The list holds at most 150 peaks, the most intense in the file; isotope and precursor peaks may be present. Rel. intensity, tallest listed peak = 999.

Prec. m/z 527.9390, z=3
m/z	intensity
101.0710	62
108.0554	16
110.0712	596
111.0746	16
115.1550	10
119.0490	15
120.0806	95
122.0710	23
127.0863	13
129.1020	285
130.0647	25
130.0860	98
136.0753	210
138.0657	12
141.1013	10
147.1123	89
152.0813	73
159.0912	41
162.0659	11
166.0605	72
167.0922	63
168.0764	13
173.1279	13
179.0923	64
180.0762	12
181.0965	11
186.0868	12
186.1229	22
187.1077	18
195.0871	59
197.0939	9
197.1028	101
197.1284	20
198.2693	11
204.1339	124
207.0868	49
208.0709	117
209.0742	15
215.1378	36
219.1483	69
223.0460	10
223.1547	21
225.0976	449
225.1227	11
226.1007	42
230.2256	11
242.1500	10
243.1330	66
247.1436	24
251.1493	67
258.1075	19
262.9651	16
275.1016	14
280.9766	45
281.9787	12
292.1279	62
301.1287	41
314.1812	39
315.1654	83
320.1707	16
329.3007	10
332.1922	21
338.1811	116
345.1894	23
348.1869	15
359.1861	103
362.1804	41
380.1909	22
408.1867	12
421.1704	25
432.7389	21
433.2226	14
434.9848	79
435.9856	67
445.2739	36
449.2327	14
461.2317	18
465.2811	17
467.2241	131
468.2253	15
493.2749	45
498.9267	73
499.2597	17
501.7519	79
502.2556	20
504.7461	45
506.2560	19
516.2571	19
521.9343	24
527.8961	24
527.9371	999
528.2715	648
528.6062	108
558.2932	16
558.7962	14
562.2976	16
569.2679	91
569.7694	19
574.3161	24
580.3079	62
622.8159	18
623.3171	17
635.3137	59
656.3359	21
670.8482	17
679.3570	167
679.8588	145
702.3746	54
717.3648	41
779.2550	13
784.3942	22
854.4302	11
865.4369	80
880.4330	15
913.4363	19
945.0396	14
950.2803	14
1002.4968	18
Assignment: SHLEIHYQELQGK (confidence 0.99)
Modifications: none
Elemental formula: C70H108N20O22
Calculated monoisotopic mass: 1580.7947 Da
Precursor mass error: +0.3 ppm
Backbone bonds with an ion: 12 of 12
Peaks accounted for: 147.1123 is y1, 204.1339 is y2, 332.1922 is y3, 445.2739 is y4, 574.3161 is y5, 702.3746 is y6, 865.4369 is y7, 433.2226 is y7^2, 1002.4968 is y8, 501.7519 is y8^2, 558.2932 is y9^2, 622.8159 is y10^2, 679.3570 is y11^2, 498.9267 is y12^3, 225.0976 is b2, 338.1811 is b3, 467.2241 is b4, 580.3079 is b5, 717.3648 is b6, 359.1861 is b6^2, 880.4330 is b7, 504.7461 is b8^2, 569.2679 is b9^2, 129.1020 is y1-18, 130.0860 is y1-17, 186.1229 is y2-18, 187.1077 is y2-17, 314.1812 is y3-18, 315.1654 is y3-17, 670.8482 is y11-17^2, 207.0868 is b2-18, 320.1707 is b3-18, 562.2976 is b5-18, 197.1028 is a2, 521.9343 is prec-18^3, 527.9371 is prec^3, 186.0868 is QG internal, 215.1378 is LE-28 internal, 223.1547 is HL-28 internal, 225.1227 is LE-18 internal, 242.1500 is LQ internal, 243.1330 is LE internal, 251.1493 is HL internal, 258.1075 is QE internal, 292.1279 is YQ internal, 301.1287 is HY internal, 362.1804 is HLE-18 internal, 380.1909 is HLE internal, 421.1704 is YQE internal, 493.2749 is HLEI internal, 101.0710 is imm Q, 110.0712 is imm H, 136.0753 is imm Y, 111.0746 is imm H 13C, 226.1007 is b2 13C, 468.2253 is b4 13C, 499.2597 is y12^3 13C, 502.2556 is y8^2 13C, 528.2715 is prec^3 13C, 528.6062 is prec^3 13C2, 558.7962 is y9^2 13C, 569.7694 is b9^2 13C, 623.3171 is y10^2 13C, 679.8588 is y11^2 13C

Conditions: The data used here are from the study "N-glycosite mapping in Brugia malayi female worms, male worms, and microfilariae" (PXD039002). Sample origin: Brugia malayi. Proteins were subjected to digestion with trypsin. Instrument: Q Exactive, HCD.